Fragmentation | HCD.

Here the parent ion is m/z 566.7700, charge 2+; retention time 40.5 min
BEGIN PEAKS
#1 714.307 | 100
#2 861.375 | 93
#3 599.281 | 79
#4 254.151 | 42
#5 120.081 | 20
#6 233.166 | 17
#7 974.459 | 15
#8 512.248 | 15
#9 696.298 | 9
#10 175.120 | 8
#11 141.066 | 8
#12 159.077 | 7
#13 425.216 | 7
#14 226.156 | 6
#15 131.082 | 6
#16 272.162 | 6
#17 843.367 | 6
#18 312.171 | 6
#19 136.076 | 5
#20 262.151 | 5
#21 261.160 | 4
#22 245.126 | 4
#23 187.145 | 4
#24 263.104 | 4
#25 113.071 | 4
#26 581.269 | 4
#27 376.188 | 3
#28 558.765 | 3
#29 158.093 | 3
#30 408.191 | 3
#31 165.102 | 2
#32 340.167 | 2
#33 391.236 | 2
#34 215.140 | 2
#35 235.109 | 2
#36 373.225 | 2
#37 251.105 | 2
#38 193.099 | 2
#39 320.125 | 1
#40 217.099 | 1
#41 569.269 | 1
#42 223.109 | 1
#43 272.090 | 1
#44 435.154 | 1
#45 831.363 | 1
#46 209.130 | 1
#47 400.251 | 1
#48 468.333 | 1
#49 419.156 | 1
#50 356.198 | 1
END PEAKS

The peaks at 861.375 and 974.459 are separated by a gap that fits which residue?
That is a gap of 113.084, so it matches leucine or isoleucine (L/I) (residue mass 113.084).

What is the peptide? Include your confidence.
GTLFDSSYSR (confidence 0.99)

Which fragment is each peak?
y1: 175.12
y2: 262.15
y3: 425.22
y4: 512.25
y5: 599.28
y6: 714.31
y7: 861.38
y8: 974.46
b2: 159.08
b3: 272.16
y1-NH3: 158.09
y2-NH3: 245.13
y3-NH3: 408.19
y5-H2O: 581.27
y6-H2O: 696.30
y7-H2O: 843.37
b2-H2O: 141.07
b3-H2O: 254.15
a2: 131.08
int(TL-CO): 187.15
int(TL): 215.14
int(SY-CO): 223.11
int(LF-CO): 233.17
int(FD-CO): 235.11
int(SY): 251.11
int(LF): 261.16
int(FD): 263.10
int(LFD): 376.19
immonium F: 120.08
immonium Y: 136.08

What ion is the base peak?
That peak, m/z 714.307, is y6: the last 6 residues (DSSYSR), charge 1+.

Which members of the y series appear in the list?
y1, y2, y3, y4, y5, y6, y7 and y8.